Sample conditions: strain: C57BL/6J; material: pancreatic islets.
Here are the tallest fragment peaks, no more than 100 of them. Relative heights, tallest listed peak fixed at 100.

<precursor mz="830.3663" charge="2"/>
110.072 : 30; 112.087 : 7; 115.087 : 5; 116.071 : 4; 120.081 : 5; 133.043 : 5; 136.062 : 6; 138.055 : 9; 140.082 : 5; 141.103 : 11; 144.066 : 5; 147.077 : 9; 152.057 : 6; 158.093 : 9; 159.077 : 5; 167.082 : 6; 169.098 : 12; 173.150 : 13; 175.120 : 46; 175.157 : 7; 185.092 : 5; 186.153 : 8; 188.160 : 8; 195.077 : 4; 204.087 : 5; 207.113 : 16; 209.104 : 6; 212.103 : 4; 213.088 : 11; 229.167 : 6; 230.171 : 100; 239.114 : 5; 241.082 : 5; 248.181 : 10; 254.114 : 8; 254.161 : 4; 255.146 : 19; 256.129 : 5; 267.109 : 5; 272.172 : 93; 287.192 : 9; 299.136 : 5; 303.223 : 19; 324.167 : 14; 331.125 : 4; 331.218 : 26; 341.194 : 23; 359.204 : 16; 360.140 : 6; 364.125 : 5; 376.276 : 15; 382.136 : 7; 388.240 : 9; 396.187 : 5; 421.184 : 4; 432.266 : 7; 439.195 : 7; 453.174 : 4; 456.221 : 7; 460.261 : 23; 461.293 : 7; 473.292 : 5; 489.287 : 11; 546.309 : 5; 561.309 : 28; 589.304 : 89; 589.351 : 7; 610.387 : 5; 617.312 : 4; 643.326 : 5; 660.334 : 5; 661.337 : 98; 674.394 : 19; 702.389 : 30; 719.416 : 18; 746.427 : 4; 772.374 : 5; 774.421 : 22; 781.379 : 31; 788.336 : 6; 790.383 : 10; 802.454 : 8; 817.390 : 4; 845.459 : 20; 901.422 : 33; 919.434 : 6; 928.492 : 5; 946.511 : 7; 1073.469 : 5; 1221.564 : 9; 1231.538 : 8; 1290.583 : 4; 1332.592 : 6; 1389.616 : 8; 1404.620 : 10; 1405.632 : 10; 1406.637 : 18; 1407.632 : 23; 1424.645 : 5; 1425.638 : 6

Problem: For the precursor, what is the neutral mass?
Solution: By the relation M = (m/z − 1.00728) × 2, M is 1658.718 Da.

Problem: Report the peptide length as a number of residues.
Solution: A total of 13 residues.

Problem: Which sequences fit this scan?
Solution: (tmt)-TGTGDIATC(cam)DS(ph)PR
ID confidence: 99%

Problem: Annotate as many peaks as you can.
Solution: {"112.087": "imm(R-17)", "133.043": "imm(C(cam))", "158.093": "y1-17", "175.120": "y1", "230.171": "tag ion", "254.161": "y2-18", "255.146": "y2-17", "272.172": "y2", "303.223": "a1", "331.125": "GTGD internal", "331.218": "b1", "341.194": "y3-98", "388.240": "b2", "456.221": "y4-98", "461.293": "a3", "489.287": "b3", "546.309": "b4", "643.326": "b5-18", "661.337": "b5", "746.427": "a6", "774.421": "b6", "781.379": "precursor-98^2", "788.336": "y7-98", "845.459": "b7", "901.422": "y8-98", "928.492": "b8-18", "946.511": "b8", "1073.469": "y10-98", "1221.564": "b10", "1231.538": "y12-98", "1290.583": "b11-98"}

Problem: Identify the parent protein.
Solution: Rho guanine nucleotide exchange factor 12 (Arhgef12, Q8R4H2), residues 1317 to 1329.

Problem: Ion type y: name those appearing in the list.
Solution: y1 and y2.

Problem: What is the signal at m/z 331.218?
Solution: The peak at m/z 331.218 comes from b1, that is, the first residue (T), charge 1+.